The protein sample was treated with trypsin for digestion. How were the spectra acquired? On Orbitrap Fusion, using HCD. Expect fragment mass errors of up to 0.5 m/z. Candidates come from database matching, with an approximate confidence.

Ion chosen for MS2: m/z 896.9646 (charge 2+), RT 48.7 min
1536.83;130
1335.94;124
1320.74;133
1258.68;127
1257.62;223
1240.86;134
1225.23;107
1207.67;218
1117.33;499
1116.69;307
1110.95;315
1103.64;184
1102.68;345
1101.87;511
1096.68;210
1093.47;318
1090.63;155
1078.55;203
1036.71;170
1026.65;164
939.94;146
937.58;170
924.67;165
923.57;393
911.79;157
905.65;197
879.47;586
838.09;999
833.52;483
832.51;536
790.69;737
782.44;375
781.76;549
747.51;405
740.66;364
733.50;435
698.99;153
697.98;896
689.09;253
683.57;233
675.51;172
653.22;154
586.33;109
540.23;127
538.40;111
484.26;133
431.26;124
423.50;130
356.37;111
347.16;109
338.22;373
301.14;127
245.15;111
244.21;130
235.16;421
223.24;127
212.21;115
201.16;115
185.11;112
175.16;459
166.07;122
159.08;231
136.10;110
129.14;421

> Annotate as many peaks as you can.
175.16 = y1 +R, 338.22 = y2 +Y, 923.57 = y9, 1036.71 = y10 +I, 1093.47 = y11 +G, 1207.67 = y12 +N, 1320.74 = y13 +L, 1536.83 = y15 +SE, 586.33 = b5, 136.10 = imm(Y), 924.67 = y9 isotope

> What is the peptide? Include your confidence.
KQSELNGIAASLGADYR
Certainty: very strong, 99%
Other candidates: none found

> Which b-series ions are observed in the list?
b5.

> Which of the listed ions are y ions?
y1, y2, y9, y10, y11, y12, y13 and y15.